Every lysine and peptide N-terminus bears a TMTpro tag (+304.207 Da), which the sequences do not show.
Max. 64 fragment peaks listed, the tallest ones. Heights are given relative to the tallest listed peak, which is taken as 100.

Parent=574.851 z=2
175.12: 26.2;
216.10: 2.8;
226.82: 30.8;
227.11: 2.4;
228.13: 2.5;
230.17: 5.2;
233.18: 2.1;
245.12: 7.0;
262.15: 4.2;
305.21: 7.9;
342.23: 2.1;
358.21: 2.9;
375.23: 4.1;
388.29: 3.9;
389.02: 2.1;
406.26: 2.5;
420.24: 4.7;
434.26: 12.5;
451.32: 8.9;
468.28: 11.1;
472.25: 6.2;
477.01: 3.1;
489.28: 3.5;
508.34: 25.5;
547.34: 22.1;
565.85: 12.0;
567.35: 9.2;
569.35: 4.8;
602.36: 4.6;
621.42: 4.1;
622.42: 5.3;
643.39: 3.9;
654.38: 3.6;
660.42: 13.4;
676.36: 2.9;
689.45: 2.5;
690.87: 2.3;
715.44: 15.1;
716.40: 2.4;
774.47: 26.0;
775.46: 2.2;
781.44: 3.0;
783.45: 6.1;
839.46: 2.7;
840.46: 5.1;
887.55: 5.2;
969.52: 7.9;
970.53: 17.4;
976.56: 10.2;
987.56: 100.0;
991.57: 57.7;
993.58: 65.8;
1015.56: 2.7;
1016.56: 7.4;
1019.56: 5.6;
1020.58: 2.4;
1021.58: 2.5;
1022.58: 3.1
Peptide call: EIINLSR
Reliability: almost certain
Alternatives: n/a
Mods: only the fixed ones; Molecular formula: C44[13C]7H90N12[15N]2O15; Monoisotopic mass: 1147.6886 Da; Matched intensity: 28%; Bonds covered: 6 of 6; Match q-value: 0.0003; Taxon: Bdellovibrio bacteriovorus; Precursor neutral mass: 1147.687 Da; Residues whose order the peaks leave open: none
Assigned peaks: y(1) at 175.12; y(2)-NH3 at 245.12; y(2) at 262.15; cleaved tag at 305.21; y(3)-NH3 at 358.21; y(3) at 375.23; a(1) at 406.26; b(1) at 434.26; y(4)-NH3 at 472.25; y(4) at 489.28; b(2) at 547.34; p-H2O++ at 565.85; y(5) at 602.36; b(3) at 660.42; y(6) at 715.44; b(4) at 774.47; b(5) at 887.55

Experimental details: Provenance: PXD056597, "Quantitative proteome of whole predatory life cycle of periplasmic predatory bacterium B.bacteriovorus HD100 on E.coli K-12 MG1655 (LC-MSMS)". Sampled organism(s): Bdellovibrio bacteriovorus HD100. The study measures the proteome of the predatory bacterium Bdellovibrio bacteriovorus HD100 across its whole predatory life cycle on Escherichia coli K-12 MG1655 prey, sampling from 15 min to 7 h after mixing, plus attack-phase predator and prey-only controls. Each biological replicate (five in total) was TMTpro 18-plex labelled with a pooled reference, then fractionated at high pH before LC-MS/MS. Experimental condition: strain: HD100 and K-12 MG1655; material: cell pellet; genotype: wild type; medium: Ca/HEPES buffer. Proteolytic enzyme: trypsin. The data come from Orbitrap Fusion Lumos.